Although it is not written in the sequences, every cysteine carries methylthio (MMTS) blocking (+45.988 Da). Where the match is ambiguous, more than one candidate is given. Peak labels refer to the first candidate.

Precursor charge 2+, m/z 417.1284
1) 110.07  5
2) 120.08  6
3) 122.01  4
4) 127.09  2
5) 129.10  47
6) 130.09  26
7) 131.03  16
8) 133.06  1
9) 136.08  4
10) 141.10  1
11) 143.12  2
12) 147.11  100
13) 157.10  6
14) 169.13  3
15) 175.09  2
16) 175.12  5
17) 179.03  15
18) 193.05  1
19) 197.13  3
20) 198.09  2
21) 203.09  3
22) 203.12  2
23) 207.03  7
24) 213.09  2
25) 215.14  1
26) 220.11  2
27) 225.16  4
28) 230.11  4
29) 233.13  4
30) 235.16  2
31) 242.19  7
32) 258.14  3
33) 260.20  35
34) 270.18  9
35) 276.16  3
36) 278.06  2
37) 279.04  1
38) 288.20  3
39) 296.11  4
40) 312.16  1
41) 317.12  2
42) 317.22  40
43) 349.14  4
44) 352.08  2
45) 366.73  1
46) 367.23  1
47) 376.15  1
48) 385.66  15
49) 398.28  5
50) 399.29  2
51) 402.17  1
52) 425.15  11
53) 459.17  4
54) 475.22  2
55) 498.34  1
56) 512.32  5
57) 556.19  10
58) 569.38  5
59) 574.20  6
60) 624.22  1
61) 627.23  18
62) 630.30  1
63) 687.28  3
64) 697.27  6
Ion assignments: y1 147.11 | y1-H2O 129.10 | y1-NH3 130.09 | y5 627.23 | a2 179.03 | y3 425.15 | y4 556.19 | b2 207.03 | y2 276.16 | y2-H2O 258.14 | b3 278.06 | CAM internal 352.08
Ranking:
  GCAMCEK	confident
Elemental formula: C29H52N8O10S5
Calculated monoisotopic mass: 832.2410 Da
Precursor error: +1.5 ppm
Explained intensity: 49%
Protein: N(4)-(Beta-N-acetylglucosaminyl)-L-asparaginase (Aga, P30919)

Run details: Source organism: Rattus norvegicus. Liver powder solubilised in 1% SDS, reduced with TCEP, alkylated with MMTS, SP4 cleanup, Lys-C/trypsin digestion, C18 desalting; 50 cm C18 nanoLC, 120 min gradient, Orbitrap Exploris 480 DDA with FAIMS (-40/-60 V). Proteins were digested with trypsin. The spectra come from Orbitrap Exploris 480, and fragmentation was by HCD.